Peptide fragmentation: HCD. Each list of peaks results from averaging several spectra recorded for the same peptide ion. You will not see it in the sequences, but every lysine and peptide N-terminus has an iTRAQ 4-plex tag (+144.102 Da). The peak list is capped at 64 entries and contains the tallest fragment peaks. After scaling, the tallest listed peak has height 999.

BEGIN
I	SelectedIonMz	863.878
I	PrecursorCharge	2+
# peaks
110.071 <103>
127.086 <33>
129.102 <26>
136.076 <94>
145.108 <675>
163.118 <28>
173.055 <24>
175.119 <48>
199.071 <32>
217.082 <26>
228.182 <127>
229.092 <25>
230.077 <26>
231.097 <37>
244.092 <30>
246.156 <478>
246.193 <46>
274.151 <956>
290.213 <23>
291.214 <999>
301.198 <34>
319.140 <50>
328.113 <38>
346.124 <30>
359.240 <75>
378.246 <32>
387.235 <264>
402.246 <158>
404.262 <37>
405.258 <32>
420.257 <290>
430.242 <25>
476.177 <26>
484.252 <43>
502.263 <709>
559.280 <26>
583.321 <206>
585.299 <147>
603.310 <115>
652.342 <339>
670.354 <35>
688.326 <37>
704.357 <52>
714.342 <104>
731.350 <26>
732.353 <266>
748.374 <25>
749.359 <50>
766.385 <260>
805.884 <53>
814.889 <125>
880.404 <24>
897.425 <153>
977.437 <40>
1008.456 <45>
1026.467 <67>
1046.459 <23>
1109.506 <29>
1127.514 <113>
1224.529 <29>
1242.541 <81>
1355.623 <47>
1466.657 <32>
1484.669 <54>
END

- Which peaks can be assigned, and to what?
  291.214  y1
420.257  y2
583.321  y3
274.151  b1
387.235  b2
502.263  b3
603.310  b4
732.353  b5
977.437  b7
402.246  y2-H2O
652.342  y4-H3PO4
766.385  y5-H3PO4
897.425  y6-H3PO4
1026.467  y7-H3PO4
1127.514  y8-H3PO4
1242.541  y9-H3PO4
1355.623  y10-H3PO4
484.252  b3-H2O
585.299  b4-H2O
714.342  b5-H2O
1046.459  b8-H3PO4
246.156  a1
359.240  a2
704.357  a5
814.889  precursor-H3PO4²⁺
199.071  internal DT-H2O
217.082  internal DT
231.097  internal TE
328.113  internal DTE-H2O
346.124  internal DTE
476.177  internal TEMN
136.076  Imm-Y
145.108  intact tag

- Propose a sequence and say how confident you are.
  EIDTEMNS[Phospho]YEK
Confidence in the match: 99%

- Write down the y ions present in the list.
  y1, y2 and y3.

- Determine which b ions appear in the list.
  b1, b2, b3, b4, b5 and b7.

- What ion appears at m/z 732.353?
  m/z 732.353, ion b5, the first 5 residues (EIDTE), charge 1+.